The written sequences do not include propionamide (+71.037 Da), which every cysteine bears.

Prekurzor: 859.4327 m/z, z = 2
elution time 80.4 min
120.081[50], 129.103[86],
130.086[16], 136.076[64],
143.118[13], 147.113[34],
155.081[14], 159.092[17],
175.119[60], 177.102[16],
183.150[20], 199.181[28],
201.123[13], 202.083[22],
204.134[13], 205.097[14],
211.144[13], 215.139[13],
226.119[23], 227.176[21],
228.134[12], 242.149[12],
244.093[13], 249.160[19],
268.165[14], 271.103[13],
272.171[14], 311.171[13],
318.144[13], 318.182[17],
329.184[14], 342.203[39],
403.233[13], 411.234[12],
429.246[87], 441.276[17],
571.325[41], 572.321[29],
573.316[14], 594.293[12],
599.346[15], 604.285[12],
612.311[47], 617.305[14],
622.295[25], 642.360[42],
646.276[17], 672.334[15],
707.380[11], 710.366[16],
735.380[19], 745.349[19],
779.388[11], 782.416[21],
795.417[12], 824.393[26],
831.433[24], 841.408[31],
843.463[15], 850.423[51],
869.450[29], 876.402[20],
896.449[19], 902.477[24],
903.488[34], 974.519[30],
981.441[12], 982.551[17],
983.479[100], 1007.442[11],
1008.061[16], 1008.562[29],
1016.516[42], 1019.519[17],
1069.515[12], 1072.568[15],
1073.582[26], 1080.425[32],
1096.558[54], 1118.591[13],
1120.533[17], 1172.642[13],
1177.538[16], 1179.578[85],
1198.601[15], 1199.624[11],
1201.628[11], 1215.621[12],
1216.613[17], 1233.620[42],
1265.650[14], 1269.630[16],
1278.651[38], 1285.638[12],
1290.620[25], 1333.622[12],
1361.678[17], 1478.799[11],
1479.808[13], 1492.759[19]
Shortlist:
* EGGIQHISWSYVWR	0.99
Modifications: none; Chemical formula: C80H112N22O21; Residues whose order the peaks leave open: E1-G3, S10-W13
Fragment ions: 136.08: imm(Y), 159.09: imm(W), 175.12: y1, 228.13: int. GGI, 244.09: b3, 604.29: b6-H2O, 622.30: b6, 672.33: y10-H2O^2, 707.38: a7, 710.37: y5, 735.38: b7, 850.42: prec-H2O^2, 896.45: y6, 983.48: y7, 1096.56: y8, 1215.62: y9-H2O, 1233.62: y9, 1361.68: y10

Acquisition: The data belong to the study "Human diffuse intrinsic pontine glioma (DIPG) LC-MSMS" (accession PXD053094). The material is from Homo sapiens. Sample details: material: anti-Flag immunoprecipitate from whole-cell lysate; extract: Flag affinity pull-down, SDS-PAGE gel bands. The protease here was trypsin. Instrument: Q Exactive HF; fragmentation: HCD.